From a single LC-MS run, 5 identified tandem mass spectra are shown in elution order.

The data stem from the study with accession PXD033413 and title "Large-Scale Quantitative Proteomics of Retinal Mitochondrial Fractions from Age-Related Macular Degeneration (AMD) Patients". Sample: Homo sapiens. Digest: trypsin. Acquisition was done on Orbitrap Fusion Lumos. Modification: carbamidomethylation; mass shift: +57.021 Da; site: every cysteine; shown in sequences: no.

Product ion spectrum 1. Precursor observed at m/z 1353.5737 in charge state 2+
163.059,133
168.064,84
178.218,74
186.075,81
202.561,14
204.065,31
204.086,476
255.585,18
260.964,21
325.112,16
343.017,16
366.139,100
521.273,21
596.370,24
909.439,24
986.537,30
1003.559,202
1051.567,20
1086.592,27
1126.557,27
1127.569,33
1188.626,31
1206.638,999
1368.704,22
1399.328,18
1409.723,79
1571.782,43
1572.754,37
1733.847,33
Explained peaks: 168.06 [ox HexNAc-2H2O]; 186.08 [ox HexNAc-H2O]; 204.09 [ox HexNAc]; 366.14 [ox HexHexNAc]; 521.27 [y(4)]; 596.37 [b(6)]; 1003.56 [Y0]; 1206.64 [Y1]; 1409.72 [Y2]; 1571.78 [Y3]; 1733.85 [Y4]
Match: AIIAN(HexNAc2Hex8)LTCK
Reliability: 90%
Alternatives: none
Modifications: an N-glycan of composition HexNAc2Hex8 on N5 | Calculated mass: 2705.1345 Da | Error: -0.6 ppm | Bonds covered: 2 of 8

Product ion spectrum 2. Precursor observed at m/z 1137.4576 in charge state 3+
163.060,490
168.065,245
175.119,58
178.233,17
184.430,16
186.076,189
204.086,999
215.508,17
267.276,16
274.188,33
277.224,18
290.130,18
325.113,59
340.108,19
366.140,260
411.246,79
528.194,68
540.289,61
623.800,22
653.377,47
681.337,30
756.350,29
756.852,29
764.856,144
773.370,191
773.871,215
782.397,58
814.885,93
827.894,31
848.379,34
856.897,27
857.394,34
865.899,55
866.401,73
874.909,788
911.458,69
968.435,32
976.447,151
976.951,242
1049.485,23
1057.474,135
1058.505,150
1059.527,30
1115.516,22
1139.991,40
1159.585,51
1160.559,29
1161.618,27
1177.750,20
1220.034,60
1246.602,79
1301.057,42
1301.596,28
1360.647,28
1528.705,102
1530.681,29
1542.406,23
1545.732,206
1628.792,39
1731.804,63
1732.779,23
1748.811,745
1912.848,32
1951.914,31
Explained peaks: 168.07 [ox HexNAc-2H2O]; 175.12 [y(1)]; 186.08 [ox HexNAc-H2O]; 204.09 [ox HexNAc]; 274.19 [y(2)]; 366.14 [ox HexHexNAc]; 411.25 [y(3)]; 528.19 [ox Hex2HexNAc]; 540.29 [y(4)]; 623.80 [y(10)++]; 653.38 [y(5)]; 773.37 [Y0++]; 773.87 [Y0++ iso1]; 874.91 [Y1++]; 911.46 [y(7)]; 976.45 [Y2++]; 976.95 [Y2++ iso1]; 1057.47 [Y3++]; 1246.60 [y(10)]; 1360.65 [y(11)]; 1545.73 [Y0]; 1748.81 [Y1]
Match: NAN(HexNAc2Hex9)STFEELEHVR
Reliability: 90%
Alternatives: none
Modifications: an N-glycan of composition HexNAc2Hex9 on N3 | Calculated mass: 3409.3561 Da | Error: -1.5 ppm | Bonds covered: 8 of 12

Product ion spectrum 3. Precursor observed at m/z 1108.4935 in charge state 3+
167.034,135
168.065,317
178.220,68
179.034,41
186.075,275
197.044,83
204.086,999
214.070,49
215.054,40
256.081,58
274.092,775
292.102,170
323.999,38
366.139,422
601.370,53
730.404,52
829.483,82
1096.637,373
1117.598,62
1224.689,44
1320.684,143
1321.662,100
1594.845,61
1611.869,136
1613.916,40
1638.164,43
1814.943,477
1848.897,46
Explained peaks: 168.07 [ox HexNAc-2H2O]; 186.08 [ox HexNAc-H2O]; 204.09 [ox HexNAc]; 274.09 [ox NeuAc-H2O]; 292.10 [ox NeuAc]; 366.14 [ox HexHexNAc]; 601.37 [y(6)]; 730.40 [y(7)]; 829.48 [y(8)]; 1096.64 [y(11)]; 1224.69 [y(12)]; 1611.87 [Y0]; 1814.94 [Y1]
Match: AN(HexNAc3Hex5NeuAc1)TTQPGIVEGGQVLK picked at isotope +1
Reliability: 90%
Alternatives: none
Modifications: an N-glycan of composition HexNAc3Hex5NeuAc1 on N2 | Calculated mass: 3321.4604 Da | Bonds covered: 5 of 15

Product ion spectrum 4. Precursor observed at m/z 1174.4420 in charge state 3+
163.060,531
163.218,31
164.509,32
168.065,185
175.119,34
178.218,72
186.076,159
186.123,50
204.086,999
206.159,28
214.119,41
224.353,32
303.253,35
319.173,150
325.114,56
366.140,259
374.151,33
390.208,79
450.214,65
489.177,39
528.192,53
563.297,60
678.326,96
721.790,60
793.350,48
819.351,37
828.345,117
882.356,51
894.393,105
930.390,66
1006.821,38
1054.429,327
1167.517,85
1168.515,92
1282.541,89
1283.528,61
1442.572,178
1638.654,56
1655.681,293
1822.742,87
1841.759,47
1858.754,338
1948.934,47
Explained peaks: 168.07 [ox HexNAc-2H2O]; 175.12 [y(1)]; 186.08 [ox HexNAc-H2O]; 186.12 [a(2)]; 204.09 [ox HexNAc]; 214.12 [b(2)]; 319.17 [y(3)]; 366.14 [ox HexHexNAc]; 374.15 [b(3)]; 450.21 [y(4)]; 489.18 [b(4)]; 528.19 [ox Hex2HexNAc]; 563.30 [y(5)]; 678.33 [y(6)]; 721.79 [y(12)++]; 793.35 [y(7)]; 828.35 [Y0++]; 894.39 [y(8)]; 1054.43 [y(9)]; 1167.52 [y(10)]; 1168.52 [y(10) iso1]; 1282.54 [y(11)]; 1442.57 [y(12)]; 1655.68 [Y0]; 1858.75 [Y1]
Match: N(HexNAc2Hex9)VCDICTDDLMGSR picked at isotope +1
Reliability: 90%
Alternatives: none
Modifications: an N-glycan of composition HexNAc2Hex9 on N1 | Calculated mass: 3519.3091 Da | Bonds covered: 11 of 13

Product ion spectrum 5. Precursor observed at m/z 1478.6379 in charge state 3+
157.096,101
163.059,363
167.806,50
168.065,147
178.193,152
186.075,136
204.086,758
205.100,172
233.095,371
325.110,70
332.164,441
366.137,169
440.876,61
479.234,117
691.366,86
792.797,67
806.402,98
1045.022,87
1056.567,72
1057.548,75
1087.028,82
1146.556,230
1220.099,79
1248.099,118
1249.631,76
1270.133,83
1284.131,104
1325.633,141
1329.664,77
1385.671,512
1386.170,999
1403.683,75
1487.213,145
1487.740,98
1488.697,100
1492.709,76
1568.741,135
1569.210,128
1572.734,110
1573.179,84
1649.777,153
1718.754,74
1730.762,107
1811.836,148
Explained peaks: 168.07 [ox HexNAc-2H2O]; 186.08 [ox HexNAc-H2O]; 204.09 [ox HexNAc]; 205.10 [a(2)]; 233.10 [b(2)]; 332.16 [b(3)]; 366.14 [ox HexHexNAc]; 479.23 [b(4)]; 691.37 [y(6)]; 806.40 [b(7)]; 1045.02 [y(18)++]; 1284.13 [Y0++]; 1325.63 [b(11)]; 1385.67 [Y1++]; 1386.17 [Y1++ iso1]; 1487.21 [Y2++]
Match: TMVFPVMYLN(HexNAc2Hex9)ESVHIDKETASR picked at isotope +2
Reliability: 90%
Alternatives: none
Modifications: an N-glycan of composition HexNAc2Hex9 on N10 | Calculated mass: 4430.8901 Da | Bonds covered: 6 of 21